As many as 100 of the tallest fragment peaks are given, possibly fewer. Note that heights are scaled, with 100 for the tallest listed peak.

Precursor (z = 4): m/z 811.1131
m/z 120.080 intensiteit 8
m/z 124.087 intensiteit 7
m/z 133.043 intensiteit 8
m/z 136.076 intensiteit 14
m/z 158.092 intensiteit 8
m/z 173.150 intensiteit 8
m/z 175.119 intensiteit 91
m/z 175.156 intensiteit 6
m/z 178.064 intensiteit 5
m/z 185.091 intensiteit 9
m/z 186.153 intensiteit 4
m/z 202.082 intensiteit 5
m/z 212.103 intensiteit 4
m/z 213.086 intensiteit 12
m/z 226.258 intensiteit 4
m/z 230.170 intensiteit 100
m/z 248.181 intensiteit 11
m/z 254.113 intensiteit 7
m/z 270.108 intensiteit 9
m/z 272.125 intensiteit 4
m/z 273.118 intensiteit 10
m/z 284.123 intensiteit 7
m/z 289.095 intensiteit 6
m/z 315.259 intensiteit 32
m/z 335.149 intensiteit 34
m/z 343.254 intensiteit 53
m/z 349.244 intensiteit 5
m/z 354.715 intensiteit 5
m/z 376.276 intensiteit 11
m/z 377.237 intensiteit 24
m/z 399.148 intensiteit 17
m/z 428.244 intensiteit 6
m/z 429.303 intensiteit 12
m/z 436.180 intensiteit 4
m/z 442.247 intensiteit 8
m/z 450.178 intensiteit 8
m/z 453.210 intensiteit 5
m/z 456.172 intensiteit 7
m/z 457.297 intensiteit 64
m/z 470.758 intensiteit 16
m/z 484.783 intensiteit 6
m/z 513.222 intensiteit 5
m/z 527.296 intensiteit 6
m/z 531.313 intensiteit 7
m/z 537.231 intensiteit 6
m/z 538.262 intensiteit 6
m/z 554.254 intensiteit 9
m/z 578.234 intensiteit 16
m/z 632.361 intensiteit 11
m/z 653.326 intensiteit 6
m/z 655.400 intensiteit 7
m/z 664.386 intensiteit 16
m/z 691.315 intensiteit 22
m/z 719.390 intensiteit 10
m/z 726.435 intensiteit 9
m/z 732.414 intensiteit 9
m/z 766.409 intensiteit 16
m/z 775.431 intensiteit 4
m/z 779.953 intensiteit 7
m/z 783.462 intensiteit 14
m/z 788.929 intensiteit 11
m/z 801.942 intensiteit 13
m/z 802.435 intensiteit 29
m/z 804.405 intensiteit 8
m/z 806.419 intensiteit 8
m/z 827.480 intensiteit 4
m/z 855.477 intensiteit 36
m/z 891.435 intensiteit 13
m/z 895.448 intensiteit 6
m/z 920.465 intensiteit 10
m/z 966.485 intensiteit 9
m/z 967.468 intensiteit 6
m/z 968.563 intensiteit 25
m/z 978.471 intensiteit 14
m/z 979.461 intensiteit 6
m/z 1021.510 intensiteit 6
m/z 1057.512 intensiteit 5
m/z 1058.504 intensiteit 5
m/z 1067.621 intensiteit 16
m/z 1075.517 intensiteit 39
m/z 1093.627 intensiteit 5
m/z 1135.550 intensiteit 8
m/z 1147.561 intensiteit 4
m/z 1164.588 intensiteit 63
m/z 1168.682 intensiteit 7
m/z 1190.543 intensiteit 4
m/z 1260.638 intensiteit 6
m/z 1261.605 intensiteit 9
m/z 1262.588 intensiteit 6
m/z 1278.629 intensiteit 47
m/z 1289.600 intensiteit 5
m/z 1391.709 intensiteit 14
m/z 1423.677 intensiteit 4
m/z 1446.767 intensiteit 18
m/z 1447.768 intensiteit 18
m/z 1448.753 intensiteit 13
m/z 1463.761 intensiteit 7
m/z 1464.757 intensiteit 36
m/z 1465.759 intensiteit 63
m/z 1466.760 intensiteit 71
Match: [TMT6plex]-FPGTSSNTNC[Carbamidomethyl]QNSSGPDADPSSLLQDC[Carbamidomethyl]R
Match probability: 99%
Calculated mass: 3240.4251 Da
Cleavages seen: 18 of 27
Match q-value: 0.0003
From protein: E3 ubiquitin-protein ligase UBR5 (UBR5, O95071)
Location: 682-709
Species: Homo sapiens
Order not fixed by the main ion series: P2-G3, C10-A18
Ion assignments:
m/z 120.080: immonium F
m/z 133.043: immonium C(cam)
m/z 158.092: y1-NH3
m/z 175.119: y1
m/z 230.170: tag ion
m/z 254.113: PSS-H2O internal
m/z 270.108: GPD internal
m/z 272.125: PSS internal
m/z 284.123: PDA internal
m/z 335.149: y2
m/z 349.244: a1
m/z 377.237: b1
m/z 399.148: PDAD internal
m/z 450.178: y3
m/z 531.313: b3
m/z 538.262: y9^2
m/z 578.234: y4
m/z 632.361: b4
m/z 691.315: y5
m/z 719.390: b5
m/z 804.405: y6
m/z 806.419: b6
m/z 891.435: y7
m/z 920.465: b7
m/z 978.471: y8
m/z 1021.510: b8
m/z 1057.512: y9-H2O
m/z 1058.504: y9-NH3
m/z 1075.517: y9
m/z 1135.550: b9
m/z 1190.543: y10

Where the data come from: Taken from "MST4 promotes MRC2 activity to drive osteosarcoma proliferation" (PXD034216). The sample material stems from Homo sapiens. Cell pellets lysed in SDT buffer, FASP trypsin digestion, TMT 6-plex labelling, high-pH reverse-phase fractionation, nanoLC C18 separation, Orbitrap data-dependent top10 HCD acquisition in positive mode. Conditions of this sample: strain: SaOS-2; material: osteosarcoma cells; tmt mix: MST4 overexpression and empty vector control, three replicates each. Proteolysis: trypsin. Instrument and fragmentation method: Orbitrap Fusion, HCD.